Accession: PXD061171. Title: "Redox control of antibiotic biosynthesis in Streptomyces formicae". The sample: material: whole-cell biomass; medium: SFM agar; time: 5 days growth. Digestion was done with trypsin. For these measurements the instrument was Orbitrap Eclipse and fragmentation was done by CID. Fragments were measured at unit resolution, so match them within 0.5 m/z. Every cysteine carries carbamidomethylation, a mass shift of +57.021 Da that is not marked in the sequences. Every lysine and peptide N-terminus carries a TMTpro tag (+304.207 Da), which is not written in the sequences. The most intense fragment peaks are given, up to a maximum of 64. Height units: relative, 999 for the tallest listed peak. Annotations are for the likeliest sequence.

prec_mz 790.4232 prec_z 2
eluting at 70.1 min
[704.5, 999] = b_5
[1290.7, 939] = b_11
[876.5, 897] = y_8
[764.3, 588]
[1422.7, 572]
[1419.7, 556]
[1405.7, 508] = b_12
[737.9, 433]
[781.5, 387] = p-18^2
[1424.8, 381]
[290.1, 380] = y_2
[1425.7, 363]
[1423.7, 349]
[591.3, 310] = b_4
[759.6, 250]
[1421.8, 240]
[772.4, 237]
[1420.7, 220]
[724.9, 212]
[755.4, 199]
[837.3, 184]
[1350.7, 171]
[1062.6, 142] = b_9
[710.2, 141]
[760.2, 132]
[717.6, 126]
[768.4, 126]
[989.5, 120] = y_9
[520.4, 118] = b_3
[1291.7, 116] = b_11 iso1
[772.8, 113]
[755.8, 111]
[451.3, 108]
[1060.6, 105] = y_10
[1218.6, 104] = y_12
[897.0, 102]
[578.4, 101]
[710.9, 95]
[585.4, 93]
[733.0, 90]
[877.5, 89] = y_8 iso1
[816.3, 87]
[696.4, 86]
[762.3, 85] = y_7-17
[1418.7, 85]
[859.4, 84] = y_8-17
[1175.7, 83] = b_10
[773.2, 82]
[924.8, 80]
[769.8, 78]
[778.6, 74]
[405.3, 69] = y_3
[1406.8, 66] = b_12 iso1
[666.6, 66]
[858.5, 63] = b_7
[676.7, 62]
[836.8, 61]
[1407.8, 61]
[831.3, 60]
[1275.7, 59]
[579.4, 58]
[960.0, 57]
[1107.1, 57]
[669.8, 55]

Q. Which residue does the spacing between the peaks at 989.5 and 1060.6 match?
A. Peak-to-peak difference 71.1; matches alanine (A), residue mass 71.0.

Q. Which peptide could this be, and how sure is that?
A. GGTALPGGFIDDR (0.99)

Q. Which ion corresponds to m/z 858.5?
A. The ion b_7 accounts for m/z 858.5: the first 7 residues (GGTALPG), charge 1+.

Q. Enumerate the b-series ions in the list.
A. b3, b4, b5, b7, b9, b10, b11 and b12.

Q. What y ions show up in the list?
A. y2, y3, y8, y9, y10 and y12.